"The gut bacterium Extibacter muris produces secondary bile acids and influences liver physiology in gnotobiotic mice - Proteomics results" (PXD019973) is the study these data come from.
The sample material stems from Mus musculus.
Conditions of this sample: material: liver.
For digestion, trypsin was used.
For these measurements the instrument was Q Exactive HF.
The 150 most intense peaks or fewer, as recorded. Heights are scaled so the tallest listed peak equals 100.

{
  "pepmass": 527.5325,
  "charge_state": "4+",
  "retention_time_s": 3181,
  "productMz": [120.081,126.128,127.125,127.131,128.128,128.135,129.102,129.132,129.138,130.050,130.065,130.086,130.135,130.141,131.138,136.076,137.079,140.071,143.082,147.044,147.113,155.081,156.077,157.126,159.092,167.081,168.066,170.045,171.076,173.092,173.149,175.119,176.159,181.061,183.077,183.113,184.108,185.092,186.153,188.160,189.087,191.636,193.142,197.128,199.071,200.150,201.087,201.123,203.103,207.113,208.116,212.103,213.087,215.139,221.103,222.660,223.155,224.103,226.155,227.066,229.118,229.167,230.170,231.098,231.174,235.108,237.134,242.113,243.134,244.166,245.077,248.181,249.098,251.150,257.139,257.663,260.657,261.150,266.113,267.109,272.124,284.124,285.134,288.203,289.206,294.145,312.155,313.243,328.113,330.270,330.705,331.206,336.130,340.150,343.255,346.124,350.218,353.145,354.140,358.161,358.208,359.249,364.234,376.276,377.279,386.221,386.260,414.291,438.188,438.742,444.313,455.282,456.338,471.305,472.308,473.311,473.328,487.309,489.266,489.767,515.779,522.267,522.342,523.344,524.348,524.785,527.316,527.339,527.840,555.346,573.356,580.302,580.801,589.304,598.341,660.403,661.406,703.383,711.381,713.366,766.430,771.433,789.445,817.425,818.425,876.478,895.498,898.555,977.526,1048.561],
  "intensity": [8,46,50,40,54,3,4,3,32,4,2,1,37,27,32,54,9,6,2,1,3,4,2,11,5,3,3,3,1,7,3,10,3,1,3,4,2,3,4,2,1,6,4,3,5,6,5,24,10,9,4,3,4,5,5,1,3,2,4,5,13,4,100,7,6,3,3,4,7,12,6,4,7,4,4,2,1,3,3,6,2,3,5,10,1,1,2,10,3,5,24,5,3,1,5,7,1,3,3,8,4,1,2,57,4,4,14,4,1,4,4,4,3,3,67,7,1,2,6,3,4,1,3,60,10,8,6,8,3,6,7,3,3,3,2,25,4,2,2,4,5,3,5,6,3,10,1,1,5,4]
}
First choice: NK[+229.1629]TEDLEATSEHFK[+229.1629], confident, 99%
PTMs: a TMT 6/10/11-plex tag on K2 and a TMT 6/10/11-plex tag on K14; Calculated monoisotopic mass: 2106.0999 Da; Mass error: +0.5 ppm; Bonds covered: 11 of 13; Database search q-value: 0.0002; Protein: Vesicle-associated membrane protein 8 (Vamp8, O70404); Organism: Mus musculus; Order not fixed by the main ion series: N1-K2, E4-D5
Fragment annotation: 120.081 Imm-F, 126.128 tag reporter, 127.125 tag reporter, 127.131 tag reporter, 128.128 tag reporter, 128.135 tag reporter, 129.132 tag reporter, 129.138 tag reporter, 130.135 tag reporter, 130.141 tag reporter, 131.138 tag reporter, 230.170 cleaved tag, 231.174 cleaved tag M+1, 328.113 internal TED-H2O, 330.705 y3(2+), 331.206 y3(2+) M+1, 336.130 internal SEH-H2O, 340.150 internal EDL-H2O, 346.124 internal TED, 354.140 internal SEH, 358.161 internal EDL, 359.249 y1-NH3, 376.276 y1, 377.279 y1 M+1, 386.221 y4-H2O(2+), 438.742 y5(2+), 444.313 a2, 455.282 b2-NH3, 472.308 b2, 473.311 b2 M+1, 489.266 y6(2+), 489.767 y6(2+) M+1, 515.779 y7-H2O(2+), 523.344 y2, 524.348 y2 M+1, 524.785 y7(2+), 555.346 b3-H2O, 573.356 b3, 580.302 y8-H2O(2+), 580.801 y8-H2O(2+) M+1, 589.304 y8(2+), 660.403 y3, 661.406 y3 M+1, 703.383 internal K[+229.1629]TED, 771.433 y4-H2O, 789.445 y4, 817.425 b5, 818.425 b5 M+1, 876.478 y5, 977.526 y6, 1048.561 y7